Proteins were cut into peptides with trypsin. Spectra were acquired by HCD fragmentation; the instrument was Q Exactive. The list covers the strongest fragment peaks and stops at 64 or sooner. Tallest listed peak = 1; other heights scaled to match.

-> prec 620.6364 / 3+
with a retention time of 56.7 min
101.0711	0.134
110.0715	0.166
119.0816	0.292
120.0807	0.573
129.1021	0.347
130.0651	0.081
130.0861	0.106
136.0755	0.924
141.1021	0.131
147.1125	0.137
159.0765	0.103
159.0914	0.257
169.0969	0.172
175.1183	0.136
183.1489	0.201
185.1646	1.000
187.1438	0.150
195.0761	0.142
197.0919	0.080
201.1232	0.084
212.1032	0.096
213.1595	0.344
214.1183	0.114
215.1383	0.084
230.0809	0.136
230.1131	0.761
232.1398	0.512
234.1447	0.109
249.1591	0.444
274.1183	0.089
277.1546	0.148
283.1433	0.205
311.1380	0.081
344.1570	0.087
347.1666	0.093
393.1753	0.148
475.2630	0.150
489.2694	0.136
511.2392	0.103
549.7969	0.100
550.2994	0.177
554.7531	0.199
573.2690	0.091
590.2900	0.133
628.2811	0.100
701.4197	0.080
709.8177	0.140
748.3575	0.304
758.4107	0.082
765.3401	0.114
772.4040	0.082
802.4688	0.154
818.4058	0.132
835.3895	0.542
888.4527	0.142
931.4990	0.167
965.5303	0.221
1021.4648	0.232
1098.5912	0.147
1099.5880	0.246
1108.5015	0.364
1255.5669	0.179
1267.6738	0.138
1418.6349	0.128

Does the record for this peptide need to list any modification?
None to report.

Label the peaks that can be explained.
175.1183  y1
232.1398  y2
347.1666  y3
475.2630  y4
590.2900  y5
748.3575  y7
835.3895  y8
1021.4648  y9
511.2392  y9²⁺
1108.5015  y10
554.7531  y10²⁺
1255.5669  y11
628.2811  y11²⁺
1418.6349  y12
709.8177  y12²⁺
213.1595  b2
765.3401  y13-NH3²⁺
185.1646  a2
159.0765  int. GT
201.1232  int. VT
212.1032  int. TQ-H2O
230.1131  int. TQ
274.1183  int. SW
283.1433  int. YF-CO
311.1380  int. YF
393.1753  int. TQY
101.0711  imm. Q
120.0807  imm. F
136.0755  imm. Y
159.0914  imm. W

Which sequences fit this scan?
1. LVTQYFSWSGTDKDGR (confident, 99%)

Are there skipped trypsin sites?
The count is 1, after K13.

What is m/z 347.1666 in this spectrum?
m/z: 347.1666 | Ion: y3 | Description: the last 3 residues (DGR), charge 1+

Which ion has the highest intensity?
Ion: a2. m/z: 185.1646. Corresponds to the first 2 residues (LV), charge 1+, minus CO.